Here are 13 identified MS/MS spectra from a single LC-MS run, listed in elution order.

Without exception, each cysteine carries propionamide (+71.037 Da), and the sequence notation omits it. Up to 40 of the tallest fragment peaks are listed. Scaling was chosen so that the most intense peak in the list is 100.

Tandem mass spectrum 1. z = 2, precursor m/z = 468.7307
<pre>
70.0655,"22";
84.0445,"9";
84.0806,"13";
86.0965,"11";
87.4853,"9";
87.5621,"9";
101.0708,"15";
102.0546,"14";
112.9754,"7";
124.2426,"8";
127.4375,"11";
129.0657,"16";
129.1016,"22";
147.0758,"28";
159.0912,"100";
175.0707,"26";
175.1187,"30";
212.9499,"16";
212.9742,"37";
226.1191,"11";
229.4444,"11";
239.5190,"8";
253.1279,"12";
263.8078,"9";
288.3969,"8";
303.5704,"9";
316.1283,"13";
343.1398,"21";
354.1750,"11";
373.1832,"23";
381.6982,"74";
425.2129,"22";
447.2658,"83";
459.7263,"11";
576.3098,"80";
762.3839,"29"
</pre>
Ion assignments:
84.0445: imm E-H2O
84.0806: imm K-NH3
102.0546: imm E
147.0758: a2
159.0912: imm W
175.0707: b2
175.1187: y1
316.1283: internal-WE
343.1398: b3-H2O
373.1832: y6-NH3(2+)
381.6982: y6(2+)
425.2129: y7(2+)
447.2658: y4
459.7263: precursor-H2O(2+)
576.3098: y5
762.3839: y6
Hits: {"SSWEGSKR": 0.99}
Modifications: none | Share of listed intensity explained: 69% | Backbone bonds with an ion: 5 of 7 | Measured neutral mass: 935.447 Da | Residues whose order the peaks leave open: G5-K7

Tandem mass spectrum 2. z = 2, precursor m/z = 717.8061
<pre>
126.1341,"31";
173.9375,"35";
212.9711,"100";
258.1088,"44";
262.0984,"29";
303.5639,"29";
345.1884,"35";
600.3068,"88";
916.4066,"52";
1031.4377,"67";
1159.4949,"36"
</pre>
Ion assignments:
258.1088: y2-H2O
345.1884: b3
600.3068: b6
916.4066: b9
1031.4377: b10
1159.4949: b11
Hits: {"SRTPSASNDDQQE": 0.90}
Modifications: none | Share of listed intensity explained: 59% | Backbone bonds with an ion: 5 of 12 | Measured neutral mass: 1433.598 Da | Residues whose order the peaks leave open: S1-T3, P4-A6, S7-D9, Q12-E13

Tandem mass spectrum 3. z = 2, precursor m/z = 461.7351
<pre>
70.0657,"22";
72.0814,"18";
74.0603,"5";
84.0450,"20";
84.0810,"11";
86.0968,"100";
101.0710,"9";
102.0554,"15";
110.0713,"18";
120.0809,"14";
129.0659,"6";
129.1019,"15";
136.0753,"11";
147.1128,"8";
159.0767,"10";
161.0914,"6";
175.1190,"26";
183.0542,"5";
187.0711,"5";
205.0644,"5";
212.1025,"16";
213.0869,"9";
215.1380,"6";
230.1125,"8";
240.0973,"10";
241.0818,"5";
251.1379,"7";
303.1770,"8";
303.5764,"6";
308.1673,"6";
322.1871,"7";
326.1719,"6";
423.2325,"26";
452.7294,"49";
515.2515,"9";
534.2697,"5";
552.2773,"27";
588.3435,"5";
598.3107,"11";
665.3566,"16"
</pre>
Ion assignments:
74.0603: imm T
84.0450: imm E-H2O
86.0968: imm L/I
101.0710: a1
102.0554: imm E
120.0809: imm F
175.1190: y1
230.1125: a2
240.0973: b2-H2O
241.0818: b2-NH3
322.1871: y2
423.2325: y3
452.7294: precursor-H2O(2+)
534.2697: y4-H2O
552.2773: y4
665.3566: y5
Hits: {"QELETFR": 0.99}
Modifications: none | Share of listed intensity explained: 60% | Backbone bonds with an ion: 5 of 6 | Measured neutral mass: 921.456 Da | Residues whose order the peaks leave open: Q1-E2

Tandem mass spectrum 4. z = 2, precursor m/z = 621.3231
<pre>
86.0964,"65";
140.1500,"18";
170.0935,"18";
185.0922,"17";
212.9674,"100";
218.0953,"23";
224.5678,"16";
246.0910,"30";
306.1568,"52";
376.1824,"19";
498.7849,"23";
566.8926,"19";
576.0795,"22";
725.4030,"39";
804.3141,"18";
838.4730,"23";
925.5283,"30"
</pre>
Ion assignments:
86.0964: imm L/I
218.0953: a2
246.0910: b2
498.7849: y10(2+)
725.4030: y7
838.4730: y8
925.5283: y9
Hits: {"NMASLGGHIVSR": 0.90}
Modifications: none | Share of listed intensity explained: 44% | Backbone bonds with an ion: 4 of 11 | Measured neutral mass: 1240.632 Da | Residues whose order the peaks leave open: N1-M2, G6-R12

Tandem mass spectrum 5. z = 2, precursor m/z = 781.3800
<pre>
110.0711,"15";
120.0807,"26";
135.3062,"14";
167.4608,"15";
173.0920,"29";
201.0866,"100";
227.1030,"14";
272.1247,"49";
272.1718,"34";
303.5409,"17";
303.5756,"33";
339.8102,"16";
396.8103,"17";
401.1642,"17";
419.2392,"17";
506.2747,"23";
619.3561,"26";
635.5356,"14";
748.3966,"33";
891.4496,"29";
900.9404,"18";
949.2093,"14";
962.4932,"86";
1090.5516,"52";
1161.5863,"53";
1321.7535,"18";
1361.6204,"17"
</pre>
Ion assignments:
173.0920: a2
201.0866: b2
272.1247: b3
401.1642: b4
1161.5863: y9
Hits: {"AEAERAQRM[Oxidation]AQER": 0.90}
Modifications: oxidation on M9 | Share of listed intensity explained: 31% | Backbone bonds with an ion: 3 of 12 | Measured neutral mass: 1560.745 Da | Residues whose order the peaks leave open: A1-E2, R5-R13

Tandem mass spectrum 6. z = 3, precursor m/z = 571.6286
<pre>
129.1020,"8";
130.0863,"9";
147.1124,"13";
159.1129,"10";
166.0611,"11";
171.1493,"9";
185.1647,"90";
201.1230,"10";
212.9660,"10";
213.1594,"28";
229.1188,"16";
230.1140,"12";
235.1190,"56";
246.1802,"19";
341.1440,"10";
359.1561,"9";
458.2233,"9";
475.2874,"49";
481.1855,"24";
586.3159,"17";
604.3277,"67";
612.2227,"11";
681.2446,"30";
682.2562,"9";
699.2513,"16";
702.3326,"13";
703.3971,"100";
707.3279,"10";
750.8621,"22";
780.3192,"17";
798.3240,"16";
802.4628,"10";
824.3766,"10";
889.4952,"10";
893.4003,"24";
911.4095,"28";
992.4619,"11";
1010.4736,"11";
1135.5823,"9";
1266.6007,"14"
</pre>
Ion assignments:
129.1020: y1-H2O
130.0863: y1-NH3
147.1124: y1
185.1647: a2
201.1230: internal-VE-CO
213.1594: b2
229.1188: internal-VE
230.1140: internal-TQ
235.1190: internal-PH
246.1802: y2
341.1440: internal-ETQ-H2O
359.1561: internal-ETQ
458.2233: internal-VETQ
475.2874: y4
481.1855: internal-PHMD
586.3159: y5-H2O
604.3277: y5
612.2227: internal-PHMDM
702.3326: y12(2+)
703.3971: y6
750.8621: y13(2+)
802.4628: y7
824.3766: b7
889.4952: y8
893.4003: b8-H2O
911.4095: b8
992.4619: b9-H2O
1010.4736: b9
1266.6007: y11
Hits: {"LVPHMDMSVVETQVK": 0.99}
Modifications: none | Share of listed intensity explained: 83% | Backbone bonds with an ion: 10 of 14 | Measured neutral mass: 1711.864 Da | Residues whose order the peaks leave open: L1-V2, M5-M7, T12-Q13

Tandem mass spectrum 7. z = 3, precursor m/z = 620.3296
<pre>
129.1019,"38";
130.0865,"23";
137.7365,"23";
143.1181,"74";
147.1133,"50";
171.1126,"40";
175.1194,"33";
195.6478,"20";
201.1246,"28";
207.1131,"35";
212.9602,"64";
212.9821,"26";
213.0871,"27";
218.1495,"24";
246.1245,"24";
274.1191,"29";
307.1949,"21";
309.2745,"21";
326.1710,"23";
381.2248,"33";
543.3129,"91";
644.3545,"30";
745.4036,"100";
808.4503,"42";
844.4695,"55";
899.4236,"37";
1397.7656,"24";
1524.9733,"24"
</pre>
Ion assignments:
129.1019: y1-H2O
130.0865: y1-NH3
143.1181: a2
147.1133: y1
171.1126: b2
201.1246: y2-NH3
213.0871: internal-PD
218.1495: y2
274.1191: internal-MAA
326.1710: internal-PDI
543.3129: y5
644.3545: y6
745.4036: y7
844.4695: y8
899.4236: b10-NH3
Hits: {"GIGNGFPMAAVVTTPDIAK": 0.90}
Modifications: none | Share of listed intensity explained: 63% | Backbone bonds with an ion: 7 of 18 | Measured neutral mass: 1857.967 Da | Residues whose order the peaks leave open: G1-I2, G3-V11, P15-I17

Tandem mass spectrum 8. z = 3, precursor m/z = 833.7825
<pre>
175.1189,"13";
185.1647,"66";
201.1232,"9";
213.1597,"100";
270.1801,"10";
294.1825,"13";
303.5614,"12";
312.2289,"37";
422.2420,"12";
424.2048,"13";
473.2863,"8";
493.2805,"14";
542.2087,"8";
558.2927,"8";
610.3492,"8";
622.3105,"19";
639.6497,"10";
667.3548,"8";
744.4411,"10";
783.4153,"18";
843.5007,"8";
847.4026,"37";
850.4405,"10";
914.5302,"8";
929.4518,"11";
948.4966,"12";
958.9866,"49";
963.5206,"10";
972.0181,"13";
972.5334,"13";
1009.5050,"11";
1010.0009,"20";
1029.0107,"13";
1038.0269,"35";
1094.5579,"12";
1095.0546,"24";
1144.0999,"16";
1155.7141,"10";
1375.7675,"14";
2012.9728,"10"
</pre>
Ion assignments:
185.1647: a2
213.1597: b2
270.1801: internal-VLG
294.1825: y2
312.2289: b3
422.2420: y4
493.2805: y5
542.2087: internal-PAEED
958.9866: y19(2+)
963.5206: y9
1009.5050: y20(2+)
1010.0009: y20(2+) isotope
1029.0107: y21-H2O(2+)
1038.0269: y21(2+)
1094.5579: y22(2+)
1095.0546: y22(2+) isotope
1144.0999: y23(2+)
1375.7675: y14
Hits: {"VIVLGTPAEEDGGGKIDLIEAGAFK": 0.90}
Modifications: none | Share of listed intensity explained: 63% | Backbone bonds with an ion: 10 of 24 | Measured neutral mass: 2498.326 Da | Residues whose order the peaks leave open: V1-I2, P7-D11, G12-I16, D17-E20, G22-A23, F24-K25

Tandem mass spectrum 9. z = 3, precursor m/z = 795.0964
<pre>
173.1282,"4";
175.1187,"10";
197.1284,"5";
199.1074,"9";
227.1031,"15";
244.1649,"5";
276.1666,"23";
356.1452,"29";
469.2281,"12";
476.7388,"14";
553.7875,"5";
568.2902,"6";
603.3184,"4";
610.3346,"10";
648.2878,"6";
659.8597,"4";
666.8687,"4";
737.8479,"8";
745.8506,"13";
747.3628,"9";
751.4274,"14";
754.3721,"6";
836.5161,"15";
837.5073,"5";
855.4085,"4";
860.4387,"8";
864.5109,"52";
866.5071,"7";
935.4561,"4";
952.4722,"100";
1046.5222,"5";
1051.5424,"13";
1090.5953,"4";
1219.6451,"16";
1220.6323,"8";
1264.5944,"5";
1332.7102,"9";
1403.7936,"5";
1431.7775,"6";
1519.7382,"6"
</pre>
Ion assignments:
175.1187: y1
197.1284: internal-PV
199.1074: internal-PT
227.1031: internal-PE
276.1666: y2
356.1452: internal-PEE
469.2281: internal-IPEE
476.7388: y8(2+)
610.3346: b11(2+)
666.8687: b12(2+)
751.4274: b7
754.3721: y6
836.5161: a8
855.4085: y7
864.5109: b8
935.4561: y8-NH3
952.4722: y8
1051.5424: y9
1090.5953: b10
1219.6451: b11
Hits: {"GRPVPMLIPEELVPTYSLDTR": 0.99}
Modifications: none | Share of listed intensity explained: 74% | Backbone bonds with an ion: 10 of 20 | Measured neutral mass: 2382.267 Da | Residues whose order the peaks leave open: G1-L7, P9-E10, Y16-D19

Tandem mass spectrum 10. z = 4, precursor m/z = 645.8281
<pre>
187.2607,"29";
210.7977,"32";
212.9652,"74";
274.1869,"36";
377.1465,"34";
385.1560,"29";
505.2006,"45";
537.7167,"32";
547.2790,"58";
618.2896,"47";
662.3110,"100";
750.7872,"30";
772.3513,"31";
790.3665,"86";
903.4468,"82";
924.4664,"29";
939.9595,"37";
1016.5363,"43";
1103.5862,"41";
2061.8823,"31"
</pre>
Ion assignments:
274.1869: y2
377.1465: b3
505.2006: b4
547.2790: y5
618.2896: b5
662.3110: y6
772.3513: y7-H2O
790.3665: y7
903.4468: y8
1016.5363: y9
1103.5862: y10
Hits: {"NDFQLIGIQDGYLSLLQDSGEVR": 0.90}
Modifications: none | Share of listed intensity explained: 65% | Backbone bonds with an ion: 10 of 22 | Measured neutral mass: 2579.283 Da | Residues whose order the peaks leave open: N1-F3, I6-L13, S19-E21, V22-R23

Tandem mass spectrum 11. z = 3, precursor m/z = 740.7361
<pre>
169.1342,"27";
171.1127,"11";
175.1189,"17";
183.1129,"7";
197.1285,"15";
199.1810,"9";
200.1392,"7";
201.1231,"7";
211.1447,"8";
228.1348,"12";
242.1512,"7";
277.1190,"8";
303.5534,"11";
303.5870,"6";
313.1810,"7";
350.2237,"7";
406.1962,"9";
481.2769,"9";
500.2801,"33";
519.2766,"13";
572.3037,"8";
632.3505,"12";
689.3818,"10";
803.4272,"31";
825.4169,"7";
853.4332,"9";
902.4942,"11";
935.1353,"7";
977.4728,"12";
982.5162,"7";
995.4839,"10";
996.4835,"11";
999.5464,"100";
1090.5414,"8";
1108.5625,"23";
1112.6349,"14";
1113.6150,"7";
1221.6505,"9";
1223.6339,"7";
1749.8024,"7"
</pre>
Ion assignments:
169.1342: internal-PV-CO
171.1127: internal-GI
183.1129: b2-NH3
197.1285: internal-PV
200.1392: b2
201.1231: internal-SL
211.1447: internal-LP
277.1190: internal-FE
406.1962: y4
481.2769: internal-PVNGL
500.2801: y10(2+)
519.2766: y5
689.3818: y7
803.4272: y8
902.4942: y9
977.4728: b9-H2O
982.5162: y10-NH3
995.4839: b9
996.4835: b9 isotope
999.5464: y10
1108.5625: b10
1112.6349: y11
1221.6505: b11
Hits: {"AKFDGIFESLLPVNGLLSGDK": 0.99}
Modifications: none | Share of listed intensity explained: 73% | Backbone bonds with an ion: 9 of 20 | Measured neutral mass: 2219.186 Da | Residues whose order the peaks leave open: A1-K2, F3-S9, G15-L16, S18-K21

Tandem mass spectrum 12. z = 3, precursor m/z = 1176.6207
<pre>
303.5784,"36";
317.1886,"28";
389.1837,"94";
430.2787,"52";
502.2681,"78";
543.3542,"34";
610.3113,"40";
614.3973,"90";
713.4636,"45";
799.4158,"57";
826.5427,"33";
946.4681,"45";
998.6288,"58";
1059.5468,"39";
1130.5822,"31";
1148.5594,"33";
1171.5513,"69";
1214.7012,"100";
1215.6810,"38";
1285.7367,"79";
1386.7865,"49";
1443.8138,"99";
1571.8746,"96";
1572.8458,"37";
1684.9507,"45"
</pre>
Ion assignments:
317.1886: y3
389.1837: b3
430.2787: y4
502.2681: b4
543.3542: y5
614.3973: y6
713.4636: y7
826.5427: y8
946.4681: b8
998.6288: y10
1059.5468: b9
1130.5822: b10
1214.7012: y12
1285.7367: y13
1386.7865: y14
1443.8138: y15
1571.8746: y16
1684.9507: y17
Hits: {"M[Oxidation]LQLPEAFLAGEAGEGGGVIQGTASEATLVALLAAR": 0.99}
Modifications: oxidation on M1 | Share of listed intensity explained: 78% | Backbone bonds with an ion: 18 of 35 | Measured neutral mass: 3526.840 Da | Residues whose order the peaks leave open: M1-Q3, P5-F8, G11-V19, S25-E26, A27-T28, A34-R36

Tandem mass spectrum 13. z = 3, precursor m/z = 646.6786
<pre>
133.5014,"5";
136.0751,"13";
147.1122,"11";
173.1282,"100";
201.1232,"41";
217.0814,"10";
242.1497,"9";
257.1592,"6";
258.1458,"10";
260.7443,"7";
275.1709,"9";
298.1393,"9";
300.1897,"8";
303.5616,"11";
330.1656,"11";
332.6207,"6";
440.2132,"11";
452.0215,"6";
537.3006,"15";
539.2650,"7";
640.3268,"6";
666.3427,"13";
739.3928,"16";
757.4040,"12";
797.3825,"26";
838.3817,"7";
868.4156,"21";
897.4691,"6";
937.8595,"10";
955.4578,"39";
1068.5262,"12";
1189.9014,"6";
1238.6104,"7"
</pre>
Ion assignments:
136.0751: imm Y
147.1122: y1
173.1282: a2
201.1232: b2
217.0814: internal-SE
242.1497: internal-LAG
257.1592: y2-H2O
258.1458: y2-NH3
275.1709: y2
300.1897: b3
330.1656: internal-SEL
537.3006: y4
666.3427: y5
739.3928: b8-H2O
757.4040: b8
797.3825: y6
868.4156: y7
955.4578: y8
1068.5262: y9
Hits: {"SIVSELAGLLSAMEYVQK": 0.99}
Modifications: none | Share of listed intensity explained: 78% | Backbone bonds with an ion: 11 of 17 | Measured neutral mass: 1937.014 Da | Residues whose order the peaks leave open: S1-I2, S4-G8, Y15-V16

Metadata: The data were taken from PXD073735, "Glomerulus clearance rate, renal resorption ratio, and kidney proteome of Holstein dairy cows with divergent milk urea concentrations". The sample under study is from Bos taurus. Conditions of this sample: strain: German Holstein; material: kidney cortex and medulla; medium: total mixed ration, 15% crude protein. The digestion used trypsin. Instrument: Q Exactive HF.